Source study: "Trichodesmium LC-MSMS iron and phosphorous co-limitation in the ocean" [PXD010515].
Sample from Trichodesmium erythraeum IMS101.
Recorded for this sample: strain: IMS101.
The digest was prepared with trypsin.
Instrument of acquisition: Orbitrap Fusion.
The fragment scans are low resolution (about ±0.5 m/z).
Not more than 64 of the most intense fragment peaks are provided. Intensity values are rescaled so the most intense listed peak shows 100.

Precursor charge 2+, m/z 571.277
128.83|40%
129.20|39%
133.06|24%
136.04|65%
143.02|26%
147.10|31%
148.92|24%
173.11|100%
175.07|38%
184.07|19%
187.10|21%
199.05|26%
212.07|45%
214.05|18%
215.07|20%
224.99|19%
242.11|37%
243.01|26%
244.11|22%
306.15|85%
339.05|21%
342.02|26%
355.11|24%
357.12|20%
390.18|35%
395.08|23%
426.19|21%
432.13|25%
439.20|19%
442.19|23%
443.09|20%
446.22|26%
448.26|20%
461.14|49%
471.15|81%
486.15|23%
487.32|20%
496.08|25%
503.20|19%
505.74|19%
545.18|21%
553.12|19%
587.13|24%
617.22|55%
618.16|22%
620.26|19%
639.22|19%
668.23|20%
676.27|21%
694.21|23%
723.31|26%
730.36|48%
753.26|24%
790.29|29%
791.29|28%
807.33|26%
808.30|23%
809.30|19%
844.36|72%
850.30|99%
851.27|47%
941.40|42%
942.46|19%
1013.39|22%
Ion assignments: 136.04 is immonium Y, 175.07 is y1, 306.15 is y2, 486.15 is b4-NH3, 503.20 is b4, 639.22 is y5, 753.26 is y6, 850.30 is y7, 851.27 is y7+i, 1013.39 is y8
Assignment: KYPNFADMR
Estimated confidence: almost certain
Mods: none
Cleavages seen: 6 of 8
Taxon: Trichodesmium erythraeum
Measured neutral mass: 1140.539 Da
Order taken from the database: F5-D7